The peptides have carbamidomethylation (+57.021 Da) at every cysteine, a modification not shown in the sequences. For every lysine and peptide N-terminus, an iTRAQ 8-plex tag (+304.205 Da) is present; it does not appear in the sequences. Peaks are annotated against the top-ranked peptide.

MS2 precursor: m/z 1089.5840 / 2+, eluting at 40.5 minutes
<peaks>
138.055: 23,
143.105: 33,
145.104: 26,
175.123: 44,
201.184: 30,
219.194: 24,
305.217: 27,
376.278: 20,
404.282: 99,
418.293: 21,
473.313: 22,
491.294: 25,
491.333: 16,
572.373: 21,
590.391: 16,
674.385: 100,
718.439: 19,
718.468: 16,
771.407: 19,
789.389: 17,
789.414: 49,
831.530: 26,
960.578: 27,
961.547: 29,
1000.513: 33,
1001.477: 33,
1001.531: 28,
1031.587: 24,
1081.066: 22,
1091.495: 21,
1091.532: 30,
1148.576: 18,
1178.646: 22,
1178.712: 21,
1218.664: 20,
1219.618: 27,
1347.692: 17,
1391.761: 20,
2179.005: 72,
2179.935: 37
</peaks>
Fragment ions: {"y6": 674.385, "b1": 404.282, "y9": 1000.513, "b6": 960.578, "b5": 831.530, "b7": 1031.587, "parent-NH3++": 1081.066, "b3-H2O": 572.373, "y7-NH3": 771.407, "b4": 718.439, "b3": 590.391}
Putative peptide: VSVQLEAFPDNSAELVR
Posterior probability: 0.99
Alternatives: none found
Mods: only the fixed ones | Monoisotopic mass: 2177.1635 Da | Precursor mass error: -4.6 ppm | Backbone bonds with an ion: 8 of 16 | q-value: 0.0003 | Protein match: Pregnancy zone protein-like (PZP, A0ABI7YCX2) | Taxon: Felis catus | Residues the ladder does not order: S2-V3, P9-N11, S12-R17

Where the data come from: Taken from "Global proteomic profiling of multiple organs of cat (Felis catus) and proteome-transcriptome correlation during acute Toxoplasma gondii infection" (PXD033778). The sample originates from Felis catus. The sample: time: 7 days post-infection. The peptides come from proteins digested with trypsin. The mass spectrometer used for acquisition was TripleTOF 5600.